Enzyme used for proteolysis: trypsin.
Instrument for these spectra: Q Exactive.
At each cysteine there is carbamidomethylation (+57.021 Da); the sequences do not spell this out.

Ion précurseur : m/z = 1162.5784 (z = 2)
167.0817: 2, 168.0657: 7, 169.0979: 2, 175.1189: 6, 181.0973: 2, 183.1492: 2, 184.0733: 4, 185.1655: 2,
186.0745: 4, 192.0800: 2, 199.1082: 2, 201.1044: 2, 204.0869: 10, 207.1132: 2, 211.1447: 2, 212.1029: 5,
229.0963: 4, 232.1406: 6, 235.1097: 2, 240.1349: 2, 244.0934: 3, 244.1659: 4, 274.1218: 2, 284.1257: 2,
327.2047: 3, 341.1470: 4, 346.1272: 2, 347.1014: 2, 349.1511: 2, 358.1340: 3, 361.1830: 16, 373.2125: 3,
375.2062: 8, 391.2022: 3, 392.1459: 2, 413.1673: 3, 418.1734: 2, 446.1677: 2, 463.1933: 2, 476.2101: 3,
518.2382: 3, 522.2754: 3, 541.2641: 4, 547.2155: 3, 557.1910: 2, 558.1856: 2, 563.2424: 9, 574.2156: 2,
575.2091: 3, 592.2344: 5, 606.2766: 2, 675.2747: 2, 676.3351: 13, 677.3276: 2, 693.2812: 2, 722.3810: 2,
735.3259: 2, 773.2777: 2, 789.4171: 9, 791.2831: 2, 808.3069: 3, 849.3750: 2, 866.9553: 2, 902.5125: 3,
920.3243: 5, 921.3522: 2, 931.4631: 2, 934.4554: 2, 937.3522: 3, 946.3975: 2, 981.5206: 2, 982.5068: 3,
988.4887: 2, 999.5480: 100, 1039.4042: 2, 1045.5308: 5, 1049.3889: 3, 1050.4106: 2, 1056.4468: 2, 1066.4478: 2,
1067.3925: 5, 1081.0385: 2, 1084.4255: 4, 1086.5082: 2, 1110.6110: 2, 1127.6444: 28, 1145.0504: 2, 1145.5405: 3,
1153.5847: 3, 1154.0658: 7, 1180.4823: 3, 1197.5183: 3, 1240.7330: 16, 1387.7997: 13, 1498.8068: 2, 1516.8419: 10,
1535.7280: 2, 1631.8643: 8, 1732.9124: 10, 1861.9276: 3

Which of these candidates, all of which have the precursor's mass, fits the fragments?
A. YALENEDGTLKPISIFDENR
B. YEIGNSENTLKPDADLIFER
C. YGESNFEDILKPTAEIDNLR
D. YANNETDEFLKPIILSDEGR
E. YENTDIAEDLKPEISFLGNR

D, namely YANNETDEFLKPIILSDEGR.

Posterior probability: 99%
What each peak is:
999.5480  y9
1127.6444  y10
361.1830  y3
1240.7330  y11
1387.7997  y12
676.3351  y6
1732.9124  y15
1516.8419  y13
789.4171  y7
563.2424  y5
1631.8643  y14
1154.0658  precursor-NH3(2+)
232.1406  y2
175.1189  y1
1045.5308  y18(2+)
592.2344  b5
920.3243  b8-NH3
1067.3925  b9-NH3
1084.4255  b9
575.2091  b5-NH3
982.5068  y9-NH3
1153.5847  precursor-H2O(2+)
1197.5183  b10
1180.4823  b10-NH3
808.3069  b7
937.3522  b8
476.2101  y4
1861.9276  y16
358.1340  internal NNE
244.0934  internal NE
988.4887  y17(2+)
463.1933  b4
981.5206  y9-H2O
207.1132  a2
349.1511  b3
211.1447  internal PI
183.1492  internal PI-CO
574.2156  b5-H2O
235.1097  b2
693.2812  b6
392.1459  internal DEF
866.9553  y15(2+)
1535.7280  b13
1498.8068  y13-H2O
1081.0385  y19(2+)
675.2747  b6-H2O
931.4631  y16(2+)
346.1272  internal ETD
1110.6110  y10-NH3
791.2831  b7-NH3
446.1677  b4-NH3